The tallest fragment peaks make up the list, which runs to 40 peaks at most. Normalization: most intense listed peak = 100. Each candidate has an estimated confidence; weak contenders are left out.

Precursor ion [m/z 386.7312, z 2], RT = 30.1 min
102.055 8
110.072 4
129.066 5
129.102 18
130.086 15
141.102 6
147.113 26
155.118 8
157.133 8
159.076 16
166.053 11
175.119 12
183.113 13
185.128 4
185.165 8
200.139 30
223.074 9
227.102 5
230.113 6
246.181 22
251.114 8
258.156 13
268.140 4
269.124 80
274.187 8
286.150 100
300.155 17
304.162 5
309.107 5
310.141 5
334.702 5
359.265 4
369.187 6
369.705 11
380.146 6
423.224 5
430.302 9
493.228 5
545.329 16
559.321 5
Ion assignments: 147.113 y1 +K, 246.181 y2 +V, 359.265 y3 +I, 430.302 y4 +A, 545.329 y5 +D, 129.102 y1-H2O, 130.086 y1-NH3, 200.139 a2, 300.155 internal LDA
Proposed sequence: NLDAIVK
Posterior probability: 99%
Next best: none close
PTMs: none | Cleavages seen: 5 of 6 | Residues whose order the peaks leave open: N1-L2

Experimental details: The sample analysed here came from Arabidopsis thaliana. Proteolysis: trypsin. Fragmentation was carried out by HCD, with Q Exactive HF-X as the instrument.